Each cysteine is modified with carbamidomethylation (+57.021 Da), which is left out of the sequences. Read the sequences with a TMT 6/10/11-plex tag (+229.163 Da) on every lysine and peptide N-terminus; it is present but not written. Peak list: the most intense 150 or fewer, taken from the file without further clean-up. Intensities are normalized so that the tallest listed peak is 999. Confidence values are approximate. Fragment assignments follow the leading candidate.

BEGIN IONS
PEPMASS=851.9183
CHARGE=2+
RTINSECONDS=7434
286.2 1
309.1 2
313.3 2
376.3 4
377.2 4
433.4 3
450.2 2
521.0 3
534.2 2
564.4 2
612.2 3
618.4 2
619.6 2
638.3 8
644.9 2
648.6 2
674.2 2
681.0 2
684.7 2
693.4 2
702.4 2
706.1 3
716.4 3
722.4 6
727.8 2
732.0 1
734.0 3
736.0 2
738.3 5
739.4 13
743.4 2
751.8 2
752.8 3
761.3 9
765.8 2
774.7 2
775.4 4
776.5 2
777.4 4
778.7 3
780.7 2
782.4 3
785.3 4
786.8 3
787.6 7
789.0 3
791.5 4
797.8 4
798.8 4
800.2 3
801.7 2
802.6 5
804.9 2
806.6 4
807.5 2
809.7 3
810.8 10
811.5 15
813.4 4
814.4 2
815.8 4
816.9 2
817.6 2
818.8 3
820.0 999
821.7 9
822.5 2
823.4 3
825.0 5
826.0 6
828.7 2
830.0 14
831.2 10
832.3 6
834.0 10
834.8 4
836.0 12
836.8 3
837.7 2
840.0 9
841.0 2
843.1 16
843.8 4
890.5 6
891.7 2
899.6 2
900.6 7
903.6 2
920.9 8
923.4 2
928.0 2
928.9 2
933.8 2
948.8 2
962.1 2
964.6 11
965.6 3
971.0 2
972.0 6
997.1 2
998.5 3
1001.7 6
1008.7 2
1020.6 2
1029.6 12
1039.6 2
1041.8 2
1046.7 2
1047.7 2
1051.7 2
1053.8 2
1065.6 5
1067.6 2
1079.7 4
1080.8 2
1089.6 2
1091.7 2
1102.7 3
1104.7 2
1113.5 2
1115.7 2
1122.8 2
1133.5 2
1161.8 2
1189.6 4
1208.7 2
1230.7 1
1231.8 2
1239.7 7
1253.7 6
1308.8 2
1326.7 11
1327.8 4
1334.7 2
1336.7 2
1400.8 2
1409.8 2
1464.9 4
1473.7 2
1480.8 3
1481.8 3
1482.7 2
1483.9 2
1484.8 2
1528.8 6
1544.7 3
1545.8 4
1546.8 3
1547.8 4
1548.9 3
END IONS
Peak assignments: none
Likeliest peptide: M[Oxidation]SCNLITGMFQR
Est. probability: 60%
Precursor neutral mass: 1701.822 Da

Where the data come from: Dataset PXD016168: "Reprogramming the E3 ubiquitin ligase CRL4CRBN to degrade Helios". Organism(s): Homo sapiens. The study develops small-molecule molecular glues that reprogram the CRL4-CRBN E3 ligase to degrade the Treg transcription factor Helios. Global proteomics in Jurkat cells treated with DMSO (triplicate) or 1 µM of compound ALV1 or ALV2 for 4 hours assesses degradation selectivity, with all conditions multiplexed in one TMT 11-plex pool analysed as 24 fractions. Conditions of this sample: run type: fraction series; strain: Jurkat; material: cells; health: T-cell acute lymphoblastic leukemia cell line; time: 4 hours; tmt channels: vehicle (DMSO) x3, ALV1 1 µM, ALV2 1 µM; fraction: 16. The digest was prepared with trypsin. The spectra come from Orbitrap Fusion Lumos, and fragmentation was by CID. Low-resolution MS/MS; allow 0.5 m/z on fragment masses.